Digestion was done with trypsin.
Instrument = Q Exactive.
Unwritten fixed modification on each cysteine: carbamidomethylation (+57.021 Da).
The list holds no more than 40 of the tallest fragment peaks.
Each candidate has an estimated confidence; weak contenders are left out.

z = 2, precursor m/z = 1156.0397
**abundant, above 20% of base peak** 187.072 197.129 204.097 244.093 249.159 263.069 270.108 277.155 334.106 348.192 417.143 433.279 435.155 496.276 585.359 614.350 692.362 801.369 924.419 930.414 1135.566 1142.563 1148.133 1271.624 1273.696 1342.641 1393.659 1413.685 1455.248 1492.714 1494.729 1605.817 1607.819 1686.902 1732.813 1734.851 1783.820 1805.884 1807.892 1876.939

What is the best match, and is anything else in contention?
M(ox)DATAAELVEERDTALDFLGQ
P(correct): 99%

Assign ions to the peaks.
187.072 (y2-NH3); 204.097 (y2); 263.069 (b2); 270.108 (b3-CH4SO); 334.106 (b3); 417.143 (b4-H2O); 435.155 (b4); 692.362 (y6); 801.369 (b15-H2O^2+); 924.419 (b17^2+); 1135.566 (y10); 1393.659 (y12); 1492.714 (y13); 1605.817 (y14); 1732.813 (b16); 1734.851 (y15); 1805.884 (y16); 1876.939 (y17)